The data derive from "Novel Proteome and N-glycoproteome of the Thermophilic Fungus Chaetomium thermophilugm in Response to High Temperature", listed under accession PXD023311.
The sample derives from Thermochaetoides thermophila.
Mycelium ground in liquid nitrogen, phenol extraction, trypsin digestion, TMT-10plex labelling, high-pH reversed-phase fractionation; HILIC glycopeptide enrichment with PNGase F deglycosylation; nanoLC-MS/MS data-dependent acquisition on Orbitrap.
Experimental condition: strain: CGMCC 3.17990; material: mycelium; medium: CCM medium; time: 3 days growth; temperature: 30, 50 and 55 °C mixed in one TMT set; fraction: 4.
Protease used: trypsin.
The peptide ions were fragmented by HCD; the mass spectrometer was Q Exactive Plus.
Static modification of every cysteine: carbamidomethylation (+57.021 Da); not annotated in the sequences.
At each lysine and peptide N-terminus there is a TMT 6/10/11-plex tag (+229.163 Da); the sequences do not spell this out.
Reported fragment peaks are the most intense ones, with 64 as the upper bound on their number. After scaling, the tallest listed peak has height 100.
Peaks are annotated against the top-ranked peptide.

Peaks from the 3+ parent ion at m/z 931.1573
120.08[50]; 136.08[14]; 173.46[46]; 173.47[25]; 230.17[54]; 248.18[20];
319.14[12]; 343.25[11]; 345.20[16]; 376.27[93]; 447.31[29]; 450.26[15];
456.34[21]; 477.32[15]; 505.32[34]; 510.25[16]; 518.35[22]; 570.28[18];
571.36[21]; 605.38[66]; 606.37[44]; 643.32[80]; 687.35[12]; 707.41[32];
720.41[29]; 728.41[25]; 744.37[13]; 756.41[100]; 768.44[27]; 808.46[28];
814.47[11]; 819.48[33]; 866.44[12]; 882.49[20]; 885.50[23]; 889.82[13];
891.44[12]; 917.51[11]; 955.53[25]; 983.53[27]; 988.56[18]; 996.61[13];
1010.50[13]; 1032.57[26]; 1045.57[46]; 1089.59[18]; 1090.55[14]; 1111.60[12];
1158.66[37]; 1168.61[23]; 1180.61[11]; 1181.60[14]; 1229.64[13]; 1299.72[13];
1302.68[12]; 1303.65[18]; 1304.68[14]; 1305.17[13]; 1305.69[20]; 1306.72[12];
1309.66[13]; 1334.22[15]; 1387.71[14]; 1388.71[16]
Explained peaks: 120.08 immonium F, 136.08 immonium Y, 230.17 cleaved tag, 319.14 internal FGN, 343.25 b1, 376.27 y1, 447.31 y2, 456.34 b2, 518.35 y3, 571.36 b3, 605.38 y4, 768.44 y5, 882.49 y6, 917.51 b7, 983.53 y7, 988.56 b8, 1045.57 b9, 1111.60 y8, 1158.66 b10, 1168.61 y9
Rank 1: IIN(deam)TSSAAGLFGNFGQTNYSAAK (0.99)
Chemical formula: C119[13C]8H197N29[15N]2O39; Calculated mass: 2790.4594 Da; Precursor mass error: -3.3 ppm; Share of listed intensity explained: 39%; Neutral mass: 2790.450 Da; Order not shown by the fragments: T4-A7, F11-F14